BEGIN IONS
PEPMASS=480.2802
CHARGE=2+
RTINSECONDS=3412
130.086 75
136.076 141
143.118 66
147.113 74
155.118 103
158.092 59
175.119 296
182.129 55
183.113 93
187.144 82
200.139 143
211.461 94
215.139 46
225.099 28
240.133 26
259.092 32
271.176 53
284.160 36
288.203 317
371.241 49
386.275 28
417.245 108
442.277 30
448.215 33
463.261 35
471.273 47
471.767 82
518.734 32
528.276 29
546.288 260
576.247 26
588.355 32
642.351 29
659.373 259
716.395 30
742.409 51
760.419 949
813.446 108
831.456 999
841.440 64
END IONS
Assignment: KATIEELR (99%)
Modified residues: none
Monoisotopic mass: 958.5447 Da
Error: +1.1 ppm
Explained intensity: 81%
Protein match: E3 ubiquitin-protein ligase UHRF2 (Uhrf2, Q7TMI3)
Position in protein: 22-29
Taxon: Mus musculus
Neutral mass: 958.546 Da
Ion assignments: 158.09 y1-NH3 | 175.12 y1 | 182.13 b2-H2O | 183.11 b2-NH3 | 187.14 internal TI-CO | 200.14 b2 | 215.14 internal TI | 259.09 internal EE | 271.18 y2-NH3 | 284.16 b3-NH3 | 288.20 y2 | 417.25 y3 | 471.27 p-H2O^2+ | 471.77 p-NH3^2+ | 528.28 y4-H2O | 546.29 y4 | 642.35 y5-NH3 | 659.37 y5 | 742.41 y6-H2O | 760.42 y6 | 813.45 y7-H2O | 831.46 y7

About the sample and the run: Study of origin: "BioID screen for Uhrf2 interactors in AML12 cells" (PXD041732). Sample from Mus musculus. Sample details: strain: AML12; material: hepatocyte cell line cells; genotype: doxycycline-inducible Uhrf2-BioID; treatment: doxycycline + MG-132; dose: doxycycline 10 ug/ml, MG-132 5 uM; medium: DMEM, 10% FBS, 1% penicillin/streptomycin, 50 uM biotin; extract: streptavidin pull-down of biotinylated proteins. The peptides come from proteins digested with trypsin. Run on Q Exactive HF.